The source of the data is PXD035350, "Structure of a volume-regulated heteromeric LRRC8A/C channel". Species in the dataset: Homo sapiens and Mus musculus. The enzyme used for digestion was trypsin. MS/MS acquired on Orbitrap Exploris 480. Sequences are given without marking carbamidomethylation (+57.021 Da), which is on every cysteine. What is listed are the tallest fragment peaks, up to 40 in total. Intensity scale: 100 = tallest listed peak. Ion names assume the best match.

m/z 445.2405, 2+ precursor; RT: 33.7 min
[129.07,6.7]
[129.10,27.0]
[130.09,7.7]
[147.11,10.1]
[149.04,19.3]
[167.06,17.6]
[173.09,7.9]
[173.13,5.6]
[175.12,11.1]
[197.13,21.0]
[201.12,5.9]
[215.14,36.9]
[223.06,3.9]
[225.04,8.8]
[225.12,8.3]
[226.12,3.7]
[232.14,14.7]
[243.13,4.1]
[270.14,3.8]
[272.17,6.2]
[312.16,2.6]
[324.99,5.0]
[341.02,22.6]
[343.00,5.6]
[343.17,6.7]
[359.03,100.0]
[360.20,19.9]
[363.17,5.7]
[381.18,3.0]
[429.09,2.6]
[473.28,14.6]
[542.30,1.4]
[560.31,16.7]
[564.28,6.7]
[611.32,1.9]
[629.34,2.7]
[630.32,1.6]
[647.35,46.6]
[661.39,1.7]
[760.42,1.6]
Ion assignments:
y1+: 175.12
a2+: 215.14
b2-H2O+: 225.12
y2+: 232.14
b2+: 243.13
b3-H2O+: 312.16
y3-NH3+: 343.17
y3+: 360.20
y4+: 473.28
y5-H2O+: 542.30
y5+: 560.31
y6-H2O+: 629.34
y6-NH3+: 630.32
y6+: 647.35
Top hit: ELSSLQGR - 99%
Formula: C36H64N12O14 | Theoretical neutral mass: 888.4665 Da | Precursor mass error: -0.1 ppm | Explained intensity: 38%